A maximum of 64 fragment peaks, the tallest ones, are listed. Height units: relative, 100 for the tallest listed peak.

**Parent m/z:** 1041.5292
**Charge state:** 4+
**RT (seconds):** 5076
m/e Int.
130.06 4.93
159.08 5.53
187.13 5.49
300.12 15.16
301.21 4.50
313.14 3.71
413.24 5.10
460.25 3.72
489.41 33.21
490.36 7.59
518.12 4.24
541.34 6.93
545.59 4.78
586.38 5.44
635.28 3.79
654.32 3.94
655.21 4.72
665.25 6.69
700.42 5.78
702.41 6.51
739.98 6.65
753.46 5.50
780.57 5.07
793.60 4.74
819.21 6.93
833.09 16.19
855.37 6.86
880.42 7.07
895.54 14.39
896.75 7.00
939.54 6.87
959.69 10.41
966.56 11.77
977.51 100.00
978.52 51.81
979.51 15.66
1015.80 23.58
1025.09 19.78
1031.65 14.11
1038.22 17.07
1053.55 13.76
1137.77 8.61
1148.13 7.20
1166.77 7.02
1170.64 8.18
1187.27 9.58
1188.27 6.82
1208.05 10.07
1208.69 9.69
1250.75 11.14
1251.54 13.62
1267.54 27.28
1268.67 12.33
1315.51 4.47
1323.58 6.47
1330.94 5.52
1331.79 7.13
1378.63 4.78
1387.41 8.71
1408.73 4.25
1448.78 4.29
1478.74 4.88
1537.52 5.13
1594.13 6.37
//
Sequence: GEILQIVNREDPNWWQASHVKEGGSAGLIPSQFLEEK via the M+1 peak - 50% / GEILQIVNREDPNWWQ(deam)ASHVKEGGSAGLIPSQFLEEK - 30% / another sequence or form - 20%
Identified fragments, taking the likeliest candidate:
977.51 → y8
978.52 → y8 M+1
489.41 → y8++
1267.54 → b11
1025.09 → b28+++
833.09 → b14++
300.12 → b3
895.54 → y17++ or y24+++
1251.54 → b21++
1268.67 → b11 M+1
1250.75 → y33+++ or b11-NH3
1208.05 → y32+++
1187.27 → b20++
1137.77 → b19++
1170.64 → y31+++
1331.79 → y12
880.42 → y7
541.34 → b5
665.25 → y5
739.98 → b13++
753.46 → b7
187.13 → b2
413.24 → b4
130.06 → y1-NH3
1478.74 → b13
1315.51 → b22++
518.12 → y4
654.32 → b6

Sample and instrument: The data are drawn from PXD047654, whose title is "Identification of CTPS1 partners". Organism of origin: Homo sapiens. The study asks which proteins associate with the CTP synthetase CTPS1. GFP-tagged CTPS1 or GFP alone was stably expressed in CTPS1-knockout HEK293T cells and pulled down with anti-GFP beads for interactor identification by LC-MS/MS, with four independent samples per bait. Conditions of this sample: strain: HEK293T; material: cells; extract: GFP-Trap immunoprecipitate, on-bead tryptic digest. Proteins were digested with trypsin. Instrument: Orbitrap Fusion; fragmentation: HCD. Fragment tolerance: 0.5 m/z.